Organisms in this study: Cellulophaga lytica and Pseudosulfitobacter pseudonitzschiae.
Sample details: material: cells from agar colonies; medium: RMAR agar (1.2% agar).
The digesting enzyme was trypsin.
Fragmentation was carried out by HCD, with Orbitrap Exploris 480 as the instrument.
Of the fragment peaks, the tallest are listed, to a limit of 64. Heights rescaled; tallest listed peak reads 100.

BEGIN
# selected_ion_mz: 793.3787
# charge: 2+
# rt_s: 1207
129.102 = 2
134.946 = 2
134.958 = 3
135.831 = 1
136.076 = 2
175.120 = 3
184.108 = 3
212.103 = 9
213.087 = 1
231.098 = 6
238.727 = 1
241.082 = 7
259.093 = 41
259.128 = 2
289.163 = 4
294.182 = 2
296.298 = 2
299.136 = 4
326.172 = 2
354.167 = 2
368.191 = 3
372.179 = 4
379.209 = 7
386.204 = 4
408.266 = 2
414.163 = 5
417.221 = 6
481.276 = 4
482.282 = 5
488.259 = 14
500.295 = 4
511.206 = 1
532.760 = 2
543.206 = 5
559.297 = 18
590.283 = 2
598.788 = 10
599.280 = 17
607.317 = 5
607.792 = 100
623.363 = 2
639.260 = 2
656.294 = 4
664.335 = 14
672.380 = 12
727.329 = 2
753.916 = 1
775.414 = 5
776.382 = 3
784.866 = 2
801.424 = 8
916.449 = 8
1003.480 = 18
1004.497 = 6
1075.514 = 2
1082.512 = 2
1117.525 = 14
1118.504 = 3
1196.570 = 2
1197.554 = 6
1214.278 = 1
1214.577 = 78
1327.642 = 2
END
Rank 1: EEIPNSDELAAQNR
Probability correct: 99%
Mods: none
Formula: C64H104N20O27
Bonds covered: 12 of 13
Source protein: Protein translocase subunit SecA (secA, F0RFD6)
Position in protein: 1046-1059
Neutral mass: 1584.743 Da
Fragment ions: [(607.79, "y11++"), (1214.58, "y11"), (259.09, "b2"), (1003.48, "y9"), (559.30, "y5"), (599.28, "y11-NH3++"), (664.34, "y12++"), (488.26, "y4"), (1117.53, "y10"), (672.38, "y6"), (598.79, "y11-H2O++"), (212.10, "int(PN)"), (801.42, "y7"), (916.45, "y8"), (241.08, "b2-H2O"), (417.22, "y3"), (231.10, "a2"), (1197.55, "y11-NH3"), (414.16, "int(PNSD)"), (543.21, "int(PNSDE)"), (372.18, "b3"), (299.14, "int(PNS)"), (656.29, "int(PNSDEL)"), (289.16, "y2"), (175.12, "y1"), (184.11, "int(PN-CO)"), (354.17, "b3-H2O"), (784.87, "precursor-NH3++"), (1196.57, "y11-H2O")]